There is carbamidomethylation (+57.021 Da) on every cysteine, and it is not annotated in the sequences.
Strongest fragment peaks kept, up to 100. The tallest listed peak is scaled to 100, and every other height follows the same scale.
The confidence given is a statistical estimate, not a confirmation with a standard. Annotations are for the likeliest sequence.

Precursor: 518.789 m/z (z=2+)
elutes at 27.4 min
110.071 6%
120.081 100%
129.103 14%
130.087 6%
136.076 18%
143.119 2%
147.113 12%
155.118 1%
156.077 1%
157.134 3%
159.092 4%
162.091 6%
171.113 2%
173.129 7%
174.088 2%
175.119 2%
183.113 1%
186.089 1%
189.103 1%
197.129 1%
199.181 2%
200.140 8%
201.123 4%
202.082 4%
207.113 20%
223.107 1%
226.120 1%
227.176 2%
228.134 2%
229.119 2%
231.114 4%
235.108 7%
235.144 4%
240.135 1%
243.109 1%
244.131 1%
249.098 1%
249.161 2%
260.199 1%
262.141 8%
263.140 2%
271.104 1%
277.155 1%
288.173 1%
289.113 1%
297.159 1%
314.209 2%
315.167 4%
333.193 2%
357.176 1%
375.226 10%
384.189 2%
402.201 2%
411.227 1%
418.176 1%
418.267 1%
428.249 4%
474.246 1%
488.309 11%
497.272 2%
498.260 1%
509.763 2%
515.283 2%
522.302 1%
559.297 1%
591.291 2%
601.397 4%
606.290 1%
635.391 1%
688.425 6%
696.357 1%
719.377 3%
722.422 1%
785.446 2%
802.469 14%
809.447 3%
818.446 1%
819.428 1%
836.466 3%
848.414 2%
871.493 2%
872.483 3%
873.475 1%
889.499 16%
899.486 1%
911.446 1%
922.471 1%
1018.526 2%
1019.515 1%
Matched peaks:
147.113 y1+ +K
262.141 y2+ +D
375.226 y3+ +L
488.309 y4+ +L
601.397 y5+ +I
688.425 y6+ +S
802.469 y7+ +N
889.499 y8+ +S
235.108 b2+ +FS
129.103 y1-H2O+
130.087 y1-NH3+
244.131 y2-H2O+
785.446 y7-NH3+
871.493 y8-H2O+
872.483 y8-NH3+
418.176 b4-H2O+
207.113 a2+
173.129 SI-CO internal
174.088 SN-CO internal
183.113 SI-H2O internal
199.181 IL-CO internal
201.123 SI internal
202.082 SN internal
227.176 IL internal
229.119 LD internal
271.104 SNS-H2O internal
289.113 SNS internal
314.209 SIL internal
315.167 NSI internal
402.201 SNSI internal
428.249 NSIL internal
120.081 imm. F
First choice: FSNSILLDK [99%]
Molecular formula: C47H77N11O15 | Share of listed intensity explained: 69% | Bond coverage: 8 of 8 | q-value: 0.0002 | Order not shown by the fragments: none

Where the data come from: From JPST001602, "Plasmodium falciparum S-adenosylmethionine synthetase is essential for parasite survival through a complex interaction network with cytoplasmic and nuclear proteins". Biotin labelling (50 µM); streptavidin bead enrichment; SP3 tryptic digestion; nanoLC on HSS-T3 C18 with a 40-min gradient; Orbitrap Exploris 480 positive-mode DDA Top10; label-free quantification in MaxQuant; three technical replicates. Recorded for this sample: organism: Plasmodium falciparum; strain: NF54; extract: streptavidin pull-down of biotinylated proteins; method: nanoLC-MS/MS Orbitrap Exploris 480 DDA positive mode. Proteolysis was carried out with trypsin. The spectra were recorded with HCD fragmentation.